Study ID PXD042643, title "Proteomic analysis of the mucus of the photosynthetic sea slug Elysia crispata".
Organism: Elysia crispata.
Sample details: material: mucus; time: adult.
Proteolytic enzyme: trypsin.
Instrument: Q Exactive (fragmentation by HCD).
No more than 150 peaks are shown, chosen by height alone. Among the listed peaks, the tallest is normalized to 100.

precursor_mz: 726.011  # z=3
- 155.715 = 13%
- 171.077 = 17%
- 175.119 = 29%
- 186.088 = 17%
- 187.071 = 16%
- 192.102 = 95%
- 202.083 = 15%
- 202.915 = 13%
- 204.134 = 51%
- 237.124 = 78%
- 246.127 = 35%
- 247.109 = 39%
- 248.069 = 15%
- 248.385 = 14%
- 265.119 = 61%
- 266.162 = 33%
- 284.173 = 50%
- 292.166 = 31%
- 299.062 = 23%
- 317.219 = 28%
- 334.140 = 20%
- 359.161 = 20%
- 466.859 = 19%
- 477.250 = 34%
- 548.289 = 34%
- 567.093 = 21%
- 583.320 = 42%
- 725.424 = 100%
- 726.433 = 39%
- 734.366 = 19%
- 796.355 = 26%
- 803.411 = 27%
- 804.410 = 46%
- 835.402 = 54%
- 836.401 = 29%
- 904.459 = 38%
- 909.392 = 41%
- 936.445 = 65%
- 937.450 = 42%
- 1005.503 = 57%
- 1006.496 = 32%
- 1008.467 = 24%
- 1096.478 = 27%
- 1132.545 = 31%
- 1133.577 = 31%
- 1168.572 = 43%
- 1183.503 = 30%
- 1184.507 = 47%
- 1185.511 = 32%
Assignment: YKTEGESNVYTTGYIGEHK
Assignment confidence: fairly high
Other possibilities: none
Formula: C96H142N24O34 | Theoretical neutral mass: 2175.0120 Da | Matched intensity: 22% | Bond coverage: 8 of 18 | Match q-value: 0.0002 | Stretches of unproven order: Y1-K2, T3-N8, G13-Y14, I15-E17, H18-K19
Interpreted peaks: y2+ at 284.173 | y5+ at 583.320 | y7+ at 803.411 | y8+ at 904.459 | y9+ at 1005.503 | y10+ at 1168.572 | b2+ at 292.166 | b8+ at 909.392 | b9+ at 1008.467 | y2-H2O+ at 266.162